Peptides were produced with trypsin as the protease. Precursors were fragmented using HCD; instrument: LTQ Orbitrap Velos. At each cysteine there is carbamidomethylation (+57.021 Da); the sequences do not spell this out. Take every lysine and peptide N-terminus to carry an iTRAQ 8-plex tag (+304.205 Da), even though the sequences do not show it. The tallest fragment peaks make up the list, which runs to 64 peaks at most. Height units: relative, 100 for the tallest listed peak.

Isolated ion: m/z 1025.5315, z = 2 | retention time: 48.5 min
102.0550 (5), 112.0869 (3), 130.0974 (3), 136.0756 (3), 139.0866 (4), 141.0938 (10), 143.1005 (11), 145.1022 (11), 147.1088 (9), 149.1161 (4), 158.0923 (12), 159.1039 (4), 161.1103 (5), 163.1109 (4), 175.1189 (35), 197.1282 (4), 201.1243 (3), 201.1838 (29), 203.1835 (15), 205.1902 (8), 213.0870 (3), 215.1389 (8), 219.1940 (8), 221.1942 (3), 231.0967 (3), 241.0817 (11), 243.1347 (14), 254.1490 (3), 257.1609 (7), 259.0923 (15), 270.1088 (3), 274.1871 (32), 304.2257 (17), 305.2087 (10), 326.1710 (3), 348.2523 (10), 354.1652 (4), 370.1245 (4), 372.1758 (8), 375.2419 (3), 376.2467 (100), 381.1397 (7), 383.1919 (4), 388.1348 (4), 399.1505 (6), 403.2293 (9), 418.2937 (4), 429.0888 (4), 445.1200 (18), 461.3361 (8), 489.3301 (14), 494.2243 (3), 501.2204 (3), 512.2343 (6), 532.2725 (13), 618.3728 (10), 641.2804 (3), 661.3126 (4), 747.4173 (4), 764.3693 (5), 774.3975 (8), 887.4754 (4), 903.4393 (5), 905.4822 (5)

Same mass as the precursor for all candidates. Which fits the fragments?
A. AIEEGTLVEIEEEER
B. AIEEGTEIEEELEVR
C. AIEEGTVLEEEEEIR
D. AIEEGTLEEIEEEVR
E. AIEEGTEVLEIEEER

Answer: D (AIEEGTLEEIEEEVR). b and y ions matched to peaks: 6 for A, 10 for B, 6 for C, 12 for D and 6 for E.

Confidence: secure
Assignments:
y1	175.1189
y2	274.1871
y3	403.2293
y4	532.2725
y5	661.3126
y6	774.3975
y7	903.4393
b1	376.2467
b2	489.3301
b3	618.3728
b4	747.4173
b6	905.4822
y1-NH3	158.0923
y2-NH3	257.1609
b6-H2O	887.4754
a1	348.2523
a2	461.3361
int TL-H2O	197.1282
int TL	215.1389
int EE-CO	231.0967
int EE-H2O	241.0817
int IE	243.1347
int EE	259.0923
int IEE-H2O	354.1652
int EEE-H2O	370.1245
int IEE	372.1758
int EEE	388.1348
int EEIE	501.2204
immonium E	102.0550
immonium R-NH3	112.0869
cleaved tag	305.2087